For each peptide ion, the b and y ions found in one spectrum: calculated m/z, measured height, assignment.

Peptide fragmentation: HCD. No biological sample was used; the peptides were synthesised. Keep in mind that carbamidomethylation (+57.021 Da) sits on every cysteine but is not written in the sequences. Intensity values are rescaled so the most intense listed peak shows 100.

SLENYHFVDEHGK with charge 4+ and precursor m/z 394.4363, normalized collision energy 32
[147.113,20.8] (y(1))
[171.100,51.5] (y(3) 2+)
[201.123,77.2] (b(2))
[204.134,60.2] (y(2))
[235.622,35.1] (y(4) 2+)
[293.135,9.9] (y(5) 2+)
[323.491,7.6] (y(8) 3+)
[341.193,41.4] (y(3))
[342.669,9.7] (y(6) 2+)
[372.669,47.6] (b(6) 2+)
[377.845,4.6] (y(9) 3+)
[415.860,7.3] (y(10) 3+)
[416.203,40.7] (y(7) 2+)
[458.874,3.4] (y(11) 3+)
[470.236,26.4] (y(4))
[484.733,60.1] (y(8) 2+)
[553.251,4.6] (b(9) 2+)
[566.265,51.6] (y(9) 2+)
[585.263,100.0] (y(5))
[607.272,2.7] (b(5))
[623.286,47.8] (y(10) 2+)
[684.331,43.0] (y(6))
[686.302,1.0] (b(11) 2+)
[687.807,28.7] (y(11) 2+)
[744.349,1.4] (y(12) 2+)
[831.400,45.5] (y(7))
[891.400,0.3] (b(7))
[968.458,8.5] (y(8))
[1131.522,1.9] (y(9))

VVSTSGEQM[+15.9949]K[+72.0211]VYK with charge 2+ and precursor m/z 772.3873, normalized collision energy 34
[147.113,81.2] (y(1))
[199.144,100.0] (b(2))
[286.176,25.2] (b(3))
[310.176,78.4] (y(2))
[409.245,24.8] (y(3))
[609.361,38.8] (y(4))
[1013.497,26.0] (y(7))
[1070.519,51.3] (y(8))
[1157.551,68.1] (y(9))
[1345.630,75.3] (y(11))

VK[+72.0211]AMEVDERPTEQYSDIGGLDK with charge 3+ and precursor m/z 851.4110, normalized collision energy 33
[147.113,78.4] (y(1))
[245.137,32.2] (y(5) 2+)
[262.140,28.0] (y(2))
[300.192,68.6] (b(2))
[371.229,60.4] (b(3))
[432.245,18.4] (y(4))
[489.267,34.5] (y(5))
[602.351,27.9] (y(6))
[717.378,25.4] (y(7))
[854.413,72.2] (y(15) 2+)
[1095.532,27.8] (y(10))
[1127.021,100.0] (y(20) 2+)

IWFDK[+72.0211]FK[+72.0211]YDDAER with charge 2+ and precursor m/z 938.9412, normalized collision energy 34
[175.119,61.9] (y(1))
[300.171,65.2] (b(2))
[304.162,5.4] (y(2))
[375.199,55.0] (y(3))
[490.226,45.4] (y(4))
[555.287,8.4] (b(7) 2+)
[605.253,27.7] (y(5))
[768.316,76.7] (y(6))
[968.432,77.8] (y(7))
[1115.500,95.1] (y(8))
[1315.616,51.9] (y(9))
[1430.643,79.8] (y(10))
[1577.712,100.0] (y(11))

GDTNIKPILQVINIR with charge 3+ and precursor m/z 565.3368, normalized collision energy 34
[173.056,9.8] (b(2))
[175.119,20.8] (y(1))
[258.169,1.6] (y(4) 2+)
[274.103,6.0] (b(3))
[288.203,7.7] (y(2))
[388.146,9.3] (b(4))
[402.246,37.9] (y(3))
[501.230,17.2] (b(5))
[515.330,100.0] (y(4))
[533.343,6.1] (y(9) 2+)
[597.390,14.5] (y(10) 2+)
[614.398,98.6] (y(5))
[629.325,2.1] (b(6))
[726.378,3.4] (b(7))
[742.457,70.7] (y(6))
[761.477,1.5] (y(13) 2+)
[839.462,22.7] (b(8))
[855.541,19.7] (y(7))
[952.546,12.9] (b(9))
[968.625,4.8] (y(8))
[1065.678,41.9] (y(9))
[1080.605,8.1] (b(10))
[1179.673,1.2] (b(11))
[1193.773,1.9] (y(10))

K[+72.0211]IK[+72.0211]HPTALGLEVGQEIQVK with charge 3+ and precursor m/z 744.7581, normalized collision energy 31
[147.113,50.3] (y(1))
[246.181,11.5] (y(2))
[314.207,10.3] (b(2))
[372.716,1.8] (y(6) 2+)
[374.240,24.4] (y(3))
[425.245,22.1] (b(6) 2+)
[450.761,0.7] (y(8) 2+)
[460.764,8.0] (b(7) 2+)
[487.324,25.0] (y(4))
[514.324,5.6] (b(3))
[515.282,0.6] (y(9) 2+)
[517.306,10.8] (b(8) 2+)
[545.816,26.9] (b(9) 2+)
[600.335,1.2] (y(11) 2+)
[602.358,13.4] (b(10) 2+)
[616.366,10.8] (y(5))
[651.382,26.9] (b(4))
[666.880,37.1] (b(11) 2+)
[692.396,1.7] (y(13) 2+)
[716.414,11.0] (b(12) 2+)
[801.446,100.0] (y(7))
[808.954,1.6] (b(14) 2+)
[849.483,3.1] (b(6))
[873.475,7.8] (b(15) 2+)
[900.515,55.5] (y(8))
[920.520,8.7] (b(7))
[960.033,3.8] (y(17) 2+)
[1029.557,25.0] (y(9))
[1033.604,21.8] (b(8))
[1043.581,1.2] (b(18) 2+)
[1090.625,27.7] (b(9))
[1142.642,5.1] (y(10))
[1199.663,14.0] (y(11))
[1203.710,15.0] (b(10))
[1312.747,0.3] (y(12))
[1332.752,15.7] (b(11))
[1383.784,0.7] (y(13))
[1431.821,2.1] (b(12))
[1581.885,1.2] (y(15))

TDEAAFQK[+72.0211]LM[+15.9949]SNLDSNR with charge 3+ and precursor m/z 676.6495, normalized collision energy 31
[175.119,37.2] (y(1))
[217.082,100.0] (b(2))
[289.162,9.8] (y(2))
[346.124,51.1] (b(3))
[376.194,57.0] (y(3))
[403.194,6.8] (y(7) 2+)
[417.162,26.8] (b(4))
[476.711,5.2] (y(8) 2+)
[482.225,3.9] (b(8) 2+)
[488.199,38.8] (b(5))
[491.221,48.8] (y(4))
[604.305,47.6] (y(5))
[612.284,0.6] (b(10) 2+)
[633.311,24.0] (y(10) 2+)
[635.267,8.3] (b(6))
[697.341,4.5] (y(11) 2+)
[718.348,29.4] (y(6))
[763.326,5.9] (b(7))
[769.364,1.9] (b(13) 2+)
[770.875,3.1] (y(12) 2+)
[805.380,97.0] (y(7))
[806.393,28.9] (y(13) 2+)
[906.433,0.2] (y(15) 2+)
[952.415,56.8] (y(8))
[963.442,13.9] (b(8))
[1065.499,29.1] (y(9))
[1076.526,2.6] (b(9))
[1265.615,13.5] (y(10))
[1393.674,1.0] (y(11))

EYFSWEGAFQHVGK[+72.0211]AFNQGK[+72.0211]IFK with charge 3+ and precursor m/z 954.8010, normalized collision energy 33
[147.113,24.7] (y(1))
[293.113,100.0] (b(2))
[294.181,61.3] (y(2))
[407.265,31.5] (y(3))
[440.182,15.7] (b(3))
[527.214,7.1] (b(4))
[607.381,14.3] (y(4))
[664.403,30.1] (y(5))
[792.461,14.5] (y(6))
[809.441,24.5] (y(13) 2+)
[905.415,4.0] (b(15) 2+)
[906.504,34.9] (y(7))
[947.005,10.2] (y(15) 2+)
[982.523,6.2] (y(16) 2+)
[1011.034,57.1] (y(17) 2+)
[1053.573,36.6] (y(8))
[1075.555,36.1] (y(18) 2+)
[1124.610,48.2] (y(9))
[1168.595,17.9] (y(19) 2+)
[1212.111,35.2] (y(20) 2+)
[1285.645,10.9] (y(21) 2+)
[1324.726,20.4] (y(10))
[1358.645,5.8] (b(22) 2+)
[1381.747,99.4] (y(11))
[1480.816,32.9] (y(12))
[1617.875,23.6] (y(13))

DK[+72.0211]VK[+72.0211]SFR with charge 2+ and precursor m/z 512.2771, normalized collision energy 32
[175.119,18.4] (y(1))
[305.171,4.0] (y(4) 2+)
[308.171,0.5] (b(4) 2+)
[316.150,65.6] (b(2))
[322.187,8.5] (y(2))
[354.706,6.0] (y(5) 2+)
[409.219,46.2] (y(3))
[415.219,19.7] (b(3))
[425.221,0.2] (b(6) 2+)
[454.764,6.7] (y(6) 2+)
[609.336,80.7] (y(4))
[615.335,1.8] (b(4))
[702.367,0.1] (b(5))
[708.404,100.0] (y(5))
[849.435,0.1] (b(6))
[908.520,0.9] (y(6))

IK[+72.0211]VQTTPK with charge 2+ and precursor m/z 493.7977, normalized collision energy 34
[147.113,53.8] (y(1))
[244.166,82.1] (y(2))
[314.207,47.3] (b(2))
[345.213,12.5] (y(3))
[413.276,13.4] (b(3))
[437.256,9.6] (y(7) 2+)
[446.261,11.4] (y(4))
[574.320,18.7] (y(5))
[673.388,100.0] (y(6))
[873.504,48.9] (y(7))

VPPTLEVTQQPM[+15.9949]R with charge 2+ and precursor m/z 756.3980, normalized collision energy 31
[175.119,18.7] (y(1))
[197.128,43.5] (b(2))
[294.181,7.1] (b(3))
[322.154,0.2] (y(2))
[395.229,3.0] (b(4))
[419.207,2.8] (y(3))
[508.313,4.3] (b(5))
[547.266,4.1] (y(4))
[559.287,2.0] (y(9) 2+)
[637.356,8.6] (b(6))
[658.337,7.9] (y(11) 2+)
[706.864,100.0] (y(12) 2+)
[736.424,8.2] (b(7))
[776.372,9.7] (y(6))
[875.440,10.3] (y(7))
[965.530,0.6] (b(9))
[1004.483,16.4] (y(8))
[1093.589,2.4] (b(10))
[1117.567,6.5] (y(9))
[1190.642,0.3] (b(11))
[1218.615,5.8] (y(10))
[1315.667,55.9] (y(11))

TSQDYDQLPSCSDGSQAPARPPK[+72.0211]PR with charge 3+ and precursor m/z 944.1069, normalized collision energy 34
[175.119,16.8] (y(1))
[272.172,10.9] (y(2))
[432.173,23.9] (b(4))
[495.796,10.1] (y(8) 2+)
[595.236,5.1] (b(5))
[666.393,31.7] (y(5))
[667.370,100.0] (y(12) 2+)
[724.884,7.6] (y(13) 2+)
[768.400,14.2] (y(14) 2+)
[838.321,9.3] (b(7))
[990.584,7.5] (y(8))

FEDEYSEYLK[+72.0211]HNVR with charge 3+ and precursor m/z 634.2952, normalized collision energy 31
[175.119,48.6] (y(1))
[263.148,6.9] (y(4) 2+)
[274.187,16.0] (y(2))
[277.118,91.1] (b(2))
[363.206,9.1] (y(5) 2+)
[388.230,40.2] (y(3))
[392.145,30.3] (b(3))
[419.748,4.7] (y(6) 2+)
[501.280,26.0] (y(7) 2+)
[521.188,6.6] (b(4))
[525.289,100.0] (y(4))
[565.801,15.3] (y(8) 2+)
[609.317,48.7] (y(9) 2+)
[684.251,0.5] (b(5))
[690.849,45.5] (y(10) 2+)
[725.405,84.3] (y(5))
[755.370,24.7] (y(11) 2+)
[771.283,0.6] (b(6))
[812.884,88.5] (y(12) 2+)
[838.489,51.7] (y(6))
[877.405,41.2] (y(13) 2+)
[1001.553,38.5] (y(7))
[1063.389,0.3] (b(8))
[1130.595,20.5] (y(8))
[1217.627,41.2] (y(9))
[1380.691,10.7] (y(10))

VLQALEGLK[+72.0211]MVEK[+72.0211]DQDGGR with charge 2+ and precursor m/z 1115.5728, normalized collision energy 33
[175.119,22.3] (y(1))
[213.160,27.1] (b(2))
[232.140,5.8] (y(2))
[289.162,90.0] (y(3))
[341.218,51.8] (b(3))
[404.189,15.3] (y(4))
[412.255,41.7] (b(4))
[525.340,6.9] (b(5))
[532.247,55.4] (y(5))
[647.274,32.3] (y(6))
[654.382,6.4] (b(6))
[711.404,15.3] (b(7))
[824.488,7.7] (b(8))
[847.390,39.9] (y(7))
[976.433,60.9] (y(8))
[1024.604,7.3] (b(9))
[1075.501,57.5] (y(9))
[1206.542,100.0] (y(10))
[1406.658,82.7] (y(11))
[1519.742,18.7] (y(12))
[1576.764,94.7] (y(13))
[1705.806,51.3] (y(14))
[1818.890,18.0] (y(15))
[1889.927,9.7] (y(16))